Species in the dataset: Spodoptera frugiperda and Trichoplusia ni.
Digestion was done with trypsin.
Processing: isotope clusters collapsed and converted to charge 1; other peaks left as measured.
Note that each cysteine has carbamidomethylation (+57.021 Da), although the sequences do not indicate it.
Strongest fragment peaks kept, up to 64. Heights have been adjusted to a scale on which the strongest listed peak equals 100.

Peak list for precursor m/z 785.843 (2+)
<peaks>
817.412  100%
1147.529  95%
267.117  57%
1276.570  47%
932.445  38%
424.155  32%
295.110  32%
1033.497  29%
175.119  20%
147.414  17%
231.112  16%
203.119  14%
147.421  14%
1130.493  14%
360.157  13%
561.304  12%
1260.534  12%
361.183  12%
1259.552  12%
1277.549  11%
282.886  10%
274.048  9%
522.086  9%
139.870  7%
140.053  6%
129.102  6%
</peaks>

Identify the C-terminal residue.
Residue: arginine (R).

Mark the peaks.
175.12 is y1 | 361.18 is y3 | 561.30 is y5 | 817.41 is y8 | 932.45 is y9 | 1033.50 is y10 | 1147.53 is y11 | 1276.57 is y12 | 295.11 is b2 | 424.16 is b3 | 1130.49 is y11-NH3 | 1259.55 is y12-NH3 | 231.11 is b2-CH4SO | 360.16 is b3-CH4SO | 267.12 is a2

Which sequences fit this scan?
M[+15.9949]FENTDGAQSIADR (prob. 99%)

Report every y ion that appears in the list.
y1, y3, y5, y8, y9, y10, y11 and y12.

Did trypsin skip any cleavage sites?
None were missed.

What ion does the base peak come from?
What appears at m/z 817.412 is y8, namely the last 8 residues (GAQSIADR), charge 1+.

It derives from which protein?
Coronin (SFRICE_010396, A0A2H1UZY6, Spodoptera frugiperda), residues 868 to 881; it is shared, with other genes numbering 2.